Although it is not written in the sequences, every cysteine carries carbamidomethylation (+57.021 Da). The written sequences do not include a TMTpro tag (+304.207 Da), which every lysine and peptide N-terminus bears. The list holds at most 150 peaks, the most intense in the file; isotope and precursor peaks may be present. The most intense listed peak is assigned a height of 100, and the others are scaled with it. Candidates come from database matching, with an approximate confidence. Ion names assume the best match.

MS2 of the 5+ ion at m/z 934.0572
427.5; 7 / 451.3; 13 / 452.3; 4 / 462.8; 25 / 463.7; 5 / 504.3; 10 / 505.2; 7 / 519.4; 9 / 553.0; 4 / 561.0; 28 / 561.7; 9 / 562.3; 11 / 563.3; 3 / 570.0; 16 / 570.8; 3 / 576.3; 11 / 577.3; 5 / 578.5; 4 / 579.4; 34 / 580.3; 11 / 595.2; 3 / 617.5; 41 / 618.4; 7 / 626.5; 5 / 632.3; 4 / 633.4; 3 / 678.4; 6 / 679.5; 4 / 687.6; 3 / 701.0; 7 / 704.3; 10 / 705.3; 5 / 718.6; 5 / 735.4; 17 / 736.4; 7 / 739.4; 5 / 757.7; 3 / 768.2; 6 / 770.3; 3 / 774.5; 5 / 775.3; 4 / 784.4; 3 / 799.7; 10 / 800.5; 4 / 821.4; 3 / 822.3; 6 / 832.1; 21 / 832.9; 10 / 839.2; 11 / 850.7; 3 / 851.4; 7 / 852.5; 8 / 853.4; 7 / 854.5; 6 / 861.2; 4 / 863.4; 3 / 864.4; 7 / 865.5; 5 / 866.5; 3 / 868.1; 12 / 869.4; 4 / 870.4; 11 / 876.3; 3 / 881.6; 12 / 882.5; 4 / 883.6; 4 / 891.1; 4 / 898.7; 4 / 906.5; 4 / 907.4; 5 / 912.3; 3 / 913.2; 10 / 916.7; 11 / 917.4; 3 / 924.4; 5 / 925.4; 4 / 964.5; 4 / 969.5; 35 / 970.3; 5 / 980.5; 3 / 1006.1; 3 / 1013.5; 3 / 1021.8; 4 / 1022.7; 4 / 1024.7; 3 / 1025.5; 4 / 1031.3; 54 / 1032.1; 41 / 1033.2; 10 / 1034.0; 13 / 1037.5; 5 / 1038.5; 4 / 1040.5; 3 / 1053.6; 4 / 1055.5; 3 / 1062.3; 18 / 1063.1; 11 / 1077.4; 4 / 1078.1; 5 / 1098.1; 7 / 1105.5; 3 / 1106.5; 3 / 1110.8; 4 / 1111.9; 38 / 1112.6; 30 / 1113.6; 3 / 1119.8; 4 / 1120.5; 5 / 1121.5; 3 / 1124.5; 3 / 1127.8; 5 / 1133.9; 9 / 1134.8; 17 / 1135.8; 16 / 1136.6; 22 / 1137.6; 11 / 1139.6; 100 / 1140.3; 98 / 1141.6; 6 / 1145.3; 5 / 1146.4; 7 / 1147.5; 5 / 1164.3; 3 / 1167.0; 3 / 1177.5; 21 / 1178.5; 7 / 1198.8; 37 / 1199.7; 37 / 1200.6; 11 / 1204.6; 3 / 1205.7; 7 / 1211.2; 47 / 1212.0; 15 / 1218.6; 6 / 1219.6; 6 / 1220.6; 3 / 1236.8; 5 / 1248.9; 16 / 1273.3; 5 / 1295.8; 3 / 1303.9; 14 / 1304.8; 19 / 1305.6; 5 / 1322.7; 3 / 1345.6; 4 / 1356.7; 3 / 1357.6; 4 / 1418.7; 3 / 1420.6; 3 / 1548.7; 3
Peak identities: {"504.3": "y4", "617.5": "y5", "704.3": "y6", "851.4": "y7", "1031.3": "y18++", "1139.6": "y29+++", "576.3": "b3", "739.4": "b4", "924.4": "b6", "462.8": "b6++", "1037.5": "b7", "519.4": "b7++", "570.0": "b8++", "1134.8": "b17++", "1198.8": "b18++", "1303.9": "b20++", "577.3": "b3 isotope", "618.4": "y5 isotope", "705.3": "y6 isotope"}
Leading candidate: EAAYNAITLPEEFHDFDQPLPDLDDIDVAQQFSLNQSR
Match confidence: probable, 90%
Modifications: only the fixed ones
Chemical formula: C201[13C]7H310N50[15N]2O70
Matched intensity: 25%
Backbone bonds with an ion: 13 of 37
Source protein: Double-strand-break repair protein rad21 homolog (RAD21, O60216)
Residues: 102-139
Species: Homo sapiens

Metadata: The sample was taken from Homo sapiens. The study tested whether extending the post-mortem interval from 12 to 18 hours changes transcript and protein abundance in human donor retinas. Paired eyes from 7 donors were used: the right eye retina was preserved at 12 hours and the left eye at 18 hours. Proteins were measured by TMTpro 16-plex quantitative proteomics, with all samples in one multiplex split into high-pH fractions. Retina punches were lysed in SDS/TEAB by bead beating and sonication, then S-Trap trypsin digested and TMTpro 16-plex labelled. The mixture was split into 20 online high-pH fractions, then run on low-pH 140-min RP LC on an Orbitrap Eclipse with SPS-MS3. Sample details: material: retina (macular punch inferior to fovea); mixed in multiplex: post-mortem interval 12 h and 18 h, 7 donors; fraction: high pH fraction 24% acetonitrile. Proteolytic enzyme: trypsin. Instrument: Orbitrap Eclipse (fragmentation by CID). MS2 resolution: low (0.5 m/z tolerance).